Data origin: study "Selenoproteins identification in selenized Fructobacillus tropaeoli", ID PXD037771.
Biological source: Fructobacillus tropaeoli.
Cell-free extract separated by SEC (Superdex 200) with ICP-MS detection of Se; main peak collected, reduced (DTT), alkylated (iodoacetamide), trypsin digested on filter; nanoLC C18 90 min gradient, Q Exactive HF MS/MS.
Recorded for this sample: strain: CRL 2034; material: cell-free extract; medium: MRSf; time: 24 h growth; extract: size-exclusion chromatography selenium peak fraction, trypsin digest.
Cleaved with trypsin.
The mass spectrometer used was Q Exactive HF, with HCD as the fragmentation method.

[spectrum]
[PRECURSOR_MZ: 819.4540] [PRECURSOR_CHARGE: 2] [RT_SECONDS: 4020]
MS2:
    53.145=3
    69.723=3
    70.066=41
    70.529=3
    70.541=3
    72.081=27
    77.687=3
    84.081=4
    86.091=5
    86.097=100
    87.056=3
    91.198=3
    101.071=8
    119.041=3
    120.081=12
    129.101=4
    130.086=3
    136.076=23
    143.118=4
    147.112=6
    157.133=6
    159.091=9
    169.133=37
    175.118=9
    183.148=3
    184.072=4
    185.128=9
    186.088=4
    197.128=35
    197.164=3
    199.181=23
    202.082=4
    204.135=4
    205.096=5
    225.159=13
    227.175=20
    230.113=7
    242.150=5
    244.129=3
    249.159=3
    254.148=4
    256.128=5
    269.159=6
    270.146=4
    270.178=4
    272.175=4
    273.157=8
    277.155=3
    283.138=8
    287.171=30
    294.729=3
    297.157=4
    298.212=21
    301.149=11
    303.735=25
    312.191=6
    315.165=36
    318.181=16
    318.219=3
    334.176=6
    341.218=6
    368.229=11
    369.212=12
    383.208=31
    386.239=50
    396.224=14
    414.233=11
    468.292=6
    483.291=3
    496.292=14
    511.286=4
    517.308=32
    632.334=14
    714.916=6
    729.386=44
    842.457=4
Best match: VGSGLPVWLPN[Deamidated]GATIR
Confidence: secure, 99%
Modified residues: deamidation on N11
Molecular formula: C75H120N20O21
Intensity explained: 52%
Protein's organism: Fructobacillus tropaeoli
Ions assigned:
imm(P)	70.066
imm(V)	72.081
imm(L/I)	86.097
a(2)	129.101
imm(W)	159.091
y(1)	175.118
GSG-H2O internal	184.072
GSG internal	202.082
GAT internal	230.113
b(3)	244.129
a(4)	273.157
b(4)-H2O	283.138
b(4)	301.149
GSGL internal	315.165
PVW internal	383.208
a(5)	386.239
b(5)-H2O	396.224
b(5)	414.233
a(6)	483.291
LPVW internal	496.292
b(6)	511.286
y(5)	517.308
y(6)	632.334
y(7)	729.386